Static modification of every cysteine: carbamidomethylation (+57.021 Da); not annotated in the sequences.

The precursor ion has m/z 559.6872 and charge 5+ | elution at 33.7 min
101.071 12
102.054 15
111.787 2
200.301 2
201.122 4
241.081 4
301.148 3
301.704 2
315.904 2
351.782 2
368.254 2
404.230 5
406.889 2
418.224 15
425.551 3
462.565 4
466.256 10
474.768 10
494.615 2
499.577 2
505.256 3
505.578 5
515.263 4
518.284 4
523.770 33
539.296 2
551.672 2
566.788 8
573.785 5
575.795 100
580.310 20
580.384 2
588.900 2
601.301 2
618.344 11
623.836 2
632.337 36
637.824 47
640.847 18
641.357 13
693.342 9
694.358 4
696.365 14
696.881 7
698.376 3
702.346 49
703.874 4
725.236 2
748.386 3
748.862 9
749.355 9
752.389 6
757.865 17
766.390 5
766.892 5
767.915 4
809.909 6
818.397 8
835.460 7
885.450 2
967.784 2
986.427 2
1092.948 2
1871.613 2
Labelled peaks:
imm(Q): 101.071
imm(E): 102.054
IS internal: 201.122
b7^2: 418.224
y11^3: 425.551
y8^2: 466.256
b8^2: 474.768
y9-NH3^2: 515.263
b9^2: 518.284
y9^2: 523.770
b10-H2O^2: 566.788
b10^2: 575.795
y10^2: 580.310
b11^2: 632.337
y11^2: 637.824
b5: 641.357
y12-H2O^2: 693.342
b12^2: 696.365
b6: 698.376
y12^2: 702.346
y13-NH3^2: 757.865
b14^2: 818.397
Suggested sequence: IRELEGHISDLQEDLDSERAARNK (secure)
Mods: none | Formula: C115H192N38O43 | Share of listed intensity explained: 71% | Bonds covered: 12 of 23 | Organism: Homo sapiens | Measured neutral mass: 2793.400 Da

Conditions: Source species: Homo sapiens. Proteins were digested with trypsin. Which fragmentation method? HCD.